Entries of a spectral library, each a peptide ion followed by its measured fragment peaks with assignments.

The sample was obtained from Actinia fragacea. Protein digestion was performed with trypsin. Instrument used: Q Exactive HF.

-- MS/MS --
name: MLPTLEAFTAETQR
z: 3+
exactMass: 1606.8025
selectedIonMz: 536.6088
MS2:
	1165.5774: 0.126 <y(10)>
	1052.4955: 0.127 <y(9)>
	1034.4857: 0.087 <y(9)-18>
	972.5106: 0.088
	923.4548: 0.180 <y(8)>
	905.4398: 0.092 <y(8)-18>
	887.4013: 0.679
	875.4680: 0.132
	852.4178: 0.172 <y(7)>
	795.4156: 0.159
	760.4374: 0.080
	705.3490: 0.680 <y(6)>
	701.3221: 0.513
	672.4384: 0.132
	604.3026: 0.670 <y(5)>
	586.2954: 0.449 <y(5)-18>
	573.3693: 0.410
	533.2655: 0.554 <y(4)>
	515.2548: 0.104 <y(4)-18>
	512.2703: 0.222 <int PTLEA>
	494.2575: 0.091
	486.7633: 0.353
	485.2470: 0.085
	460.2856: 0.252
	441.2327: 0.254 <int PTLE>
	435.6906: 0.232
	426.6861: 0.068
	415.0343: 0.089
	404.2239: 0.338 <y(3)>
	401.1109: 0.259
	322.1853: 0.080
	312.1900: 0.104 <int LPT>
	299.0610: 0.222
	294.1804: 0.218 <int LPT-18>
	286.1499: 0.068 <y(2)-17>
	285.0857: 0.076
	272.0692: 0.151
	249.1589: 0.105
	245.1313: 0.188 <b(2)>
	244.1072: 0.077
	217.1362: 1.000 <a(2)>
	215.1382: 0.082 <int TL>
	213.0861: 0.082
	201.0864: 0.130 <int EA>
	199.1071: 0.217 <int PT>
	187.1437: 0.110 <int TL-28>
	185.1278: 0.193
	181.0968: 0.183 <int PT-18>
	175.1185: 0.359 <y(1)>
	173.0914: 0.105 <int TA>
	172.1150: 0.291
	171.1126: 0.165 <int PT-28>
	170.0596: 0.115
	159.0912: 0.743
	157.1331: 0.642
	147.1122: 0.164
	145.0967: 0.114 <int TA-28>
	136.0753: 0.216
	132.0803: 0.073
	130.0647: 0.100
	129.1022: 0.125
	120.0806: 0.971 <imm F>
	104.0529: 0.208 <imm M>
	102.0551: 0.208 <imm E>
Probability correct: 99%

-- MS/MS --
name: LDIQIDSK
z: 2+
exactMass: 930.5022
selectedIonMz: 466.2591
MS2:
	901.4953: 0.294
	818.4213: 0.908 <y(7)>
	788.4144: 0.238
	746.4200: 0.507
	745.4146: 0.154
	730.3868: 0.150
	704.3034: 0.147
	703.3957: 0.898 <y(6)>
	688.3961: 0.578
	659.3705: 0.202
	633.3365: 0.548
	632.3340: 0.253
	609.3046: 0.350
	590.3120: 0.588 <y(5)>
	588.3401: 0.138
	587.3503: 0.292
	573.2839: 0.444 <y(5)-17>
	572.3024: 0.329 <y(5)-18>
	571.3065: 0.238
	520.2469: 0.214
	519.7812: 0.255
	488.2807: 0.852
	470.2586: 0.170 <b(4)>
	462.2545: 0.734 <y(4)>
	462.1788: 0.203
	460.2747: 0.297
	437.1938: 0.144
	379.2317: 0.224
	375.1974: 0.333
	365.6971: 0.160
	357.1752: 0.511 <int DIQ>
	349.1704: 0.521 <y(3)>
	331.2328: 0.229
	326.1693: 0.233
	296.1054: 0.514
	260.1956: 0.277
	251.1493: 0.535
	242.1491: 0.529
	234.1441: 0.916 <y(2)>
	234.1237: 0.159
	229.1176: 0.801 <b(2)>
	225.1227: 0.177
	223.1545: 0.193
	218.0947: 0.208
	215.1384: 0.559
	201.1227: 1.000 <a(2)>
	197.1278: 0.339
	185.1279: 0.358
	183.1122: 0.420
	175.1183: 0.460
	173.1279: 0.253
	170.0919: 0.353
	166.0605: 0.166
	159.0581: 0.216
	157.1331: 0.673
	147.1124: 0.998 <y(1)>
	136.0753: 0.538
	130.0859: 0.517 <y(1)-17>
	129.1019: 0.821 <y(1)-18>
	120.0807: 0.276
	110.0713: 0.698
	104.0530: 0.155
	102.0551: 0.412
	101.0711: 0.379 <imm Q>
Probability correct: 99%

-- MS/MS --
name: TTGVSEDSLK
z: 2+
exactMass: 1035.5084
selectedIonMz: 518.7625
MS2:
	935.4659: 0.094 <y(9)>
	837.4542: 0.148
	834.4172: 1.000 <y(8)>
	777.3964: 0.148 <y(7)>
	764.3575: 0.114
	762.3605: 0.092
	700.3581: 0.080
	678.3279: 0.715 <y(6)>
	663.3127: 0.051
	660.3186: 0.045 <y(6)-18>
	634.8109: 0.093
	633.3168: 0.045
	627.3751: 0.042
	617.3719: 0.092
	591.2950: 0.089 <y(5)>
	534.2663: 0.046
	504.2727: 0.059
	487.7416: 0.153
	462.2542: 0.109 <y(4)>
	435.2004: 0.048
	415.0353: 0.090
	391.1916: 0.086
	372.1645: 0.081
	359.0266: 0.061
	347.2277: 0.170 <y(3)>
	344.9753: 0.079
	332.1071: 0.056 <int SED>
	331.1960: 0.048
	301.1287: 0.110
	299.0606: 0.404
	288.2021: 0.134
	274.1167: 0.060
	273.1338: 0.084
	268.1642: 0.066
	260.1960: 0.093 <y(2)>
	260.1230: 0.108 <b(3)>
	258.1441: 0.085 <int TGV>
	247.1070: 0.045
	246.1231: 0.147
	242.1127: 0.209 <b(3)-18>
	218.1491: 0.134
	217.0810: 0.054 <int SE>
	215.1381: 0.048
	203.1019: 0.361 <b(2)>
	201.1223: 0.060 <int SL>
	198.0864: 0.063
	197.1278: 0.056
	187.1434: 0.059
	185.0916: 0.124 <b(2)-18>
	175.1176: 0.169
	175.1064: 0.612 <a(2)>
	173.1280: 0.161 <int SL-28>
	167.0549: 0.147
	159.0759: 0.152 <int TG>
	158.0918: 0.060
	157.0967: 0.253 <int GV>
	147.1124: 0.240 <y(1)>
	136.0753: 0.092
	131.0812: 0.088 <int TG-28>
	130.0860: 0.575 <y(1)-17>
	129.1020: 0.351 <y(1)-18>
	112.0757: 0.061
	110.0712: 0.084
	102.0549: 0.070 <imm E>
Probability correct: 99%

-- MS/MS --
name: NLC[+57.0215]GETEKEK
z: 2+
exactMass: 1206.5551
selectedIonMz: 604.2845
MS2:
	1103.4989: 0.074
	990.4166: 0.019
	980.4321: 0.679 <y(8)>
	963.4062: 0.070 <y(8)-17>
	962.4194: 0.074 <y(8)-18>
	872.4006: 0.018
	852.3338: 0.029
	834.3292: 0.081
	830.3839: 0.032
	820.4016: 0.438 <y(7)>
	817.3018: 0.038
	816.3137: 0.042
	802.3941: 0.052 <y(7)-18>
	763.3810: 0.059 <y(6)>
	745.3687: 0.029 <y(6)-18>
	705.2827: 0.022
	674.2977: 0.066
	656.2851: 0.019
	634.3389: 0.122 <y(5)>
	577.1913: 0.059
	559.1771: 0.025
	552.2524: 0.083
	547.2608: 0.087 <y(9)(2+)>
	545.2542: 0.021
	533.2902: 0.037 <y(4)>
	515.2812: 0.027 <y(4)-18>
	506.7488: 0.025
	490.7194: 0.161 <y(8)(2+)>
	488.2329: 0.033 <int ETEK>
	482.2073: 0.042 <y(8)-17(2+)>
	481.7136: 0.032 <y(8)-18(2+)>
	448.1479: 0.033 <int C[+57.0215]GET>
	430.1376: 0.026
	417.1596: 0.030 <int GETE>
	404.2487: 0.129 <y(3)>
	399.1492: 0.029
	388.1639: 0.102 <b(3)>
	386.2391: 0.027 <y(3)-18>
	359.1909: 0.030 <int TEK>
	347.1012: 0.083 <int C[+57.0215]GE>
	288.1178: 0.024 <int GET>
	279.1451: 0.022
	276.1546: 0.074 <y(2)>
	274.1207: 0.020 <int LC[+57.0215]>
	258.1443: 0.087 <y(2)-18>
	249.0974: 0.019
	240.1335: 0.087
	228.1336: 0.194 <b(2)>
	218.0586: 0.039 <int C[+57.0215]G>
	211.1071: 0.032 <b(2)-17>
	210.4411: 0.047
	200.1388: 1.000 <a(2)>
	183.1124: 0.199
	175.1184: 0.018
	155.1174: 0.119
	155.0921: 0.018
	147.1122: 0.088 <y(1)>
	141.1017: 0.037
	133.0427: 0.259 <imm C(cam)>
	131.1176: 0.029
	130.0860: 0.059 <y(1)-17>
	129.1020: 0.208 <y(1)-18>
	110.0713: 0.091
	102.0550: 0.021 <imm E>
Probability correct: 99%

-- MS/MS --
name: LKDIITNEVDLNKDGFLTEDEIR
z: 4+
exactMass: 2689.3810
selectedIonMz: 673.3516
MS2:
	1194.5574: 0.224 <y(10)>
	1160.5420: 0.129
	1148.5532: 0.182
	1131.5867: 0.116
	1079.5367: 0.226 <y(9)>
	1073.5214: 0.121
	931.5074: 0.190
	927.5103: 0.167 <b(8)>
	913.4886: 0.389
	882.4424: 0.100 <y(15)(2+)>
	875.4468: 0.242 <y(7)>
	842.4522: 0.460
	832.9058: 0.355 <y(14)(2+)>
	818.4214: 0.310
	815.4156: 0.127
	798.4681: 0.086 <b(7)>
	775.3881: 0.083 <y(13)(2+)>
	762.3634: 0.848 <y(6)>
	718.8509: 0.171 <y(12)(2+)>
	705.3389: 0.150
	695.3847: 1.000
	661.3121: 0.361 <y(5)>
	583.3788: 0.112 <b(5)>
	576.2976: 0.141
	532.2711: 0.332 <y(4)>
	470.2949: 0.160 <b(4)>
	417.2440: 0.142 <y(3)>
	415.1809: 0.219
	357.2109: 0.126 <b(3)>
	345.1385: 0.147 <int TNE>
	338.1819: 0.128
	319.1060: 0.137
	288.2023: 0.240 <y(2)>
	286.1386: 0.181
	274.1021: 0.135
	249.1228: 0.102
	248.0692: 0.092
	244.0924: 0.141
	243.1446: 0.084
	242.1856: 0.092 <b(2)>
	229.1176: 0.194
	228.0973: 0.090
	226.1179: 0.085
	223.1070: 0.136
	221.1282: 0.133
	215.1388: 0.099
	215.1021: 0.302
	210.2417: 0.120
	201.1229: 0.260
	201.0866: 0.142
	199.1435: 0.132
	187.1073: 0.304
	187.0708: 0.242
	175.1185: 0.301 <y(1)>
	171.1486: 0.170
	159.0911: 0.083
	159.0760: 0.118
	147.1123: 0.127
	141.0654: 0.094
	136.0753: 0.229
	133.0426: 0.091
	129.1020: 0.440
	120.0807: 0.446 <imm F>
	102.0550: 0.177 <imm E>
Probability correct: 99%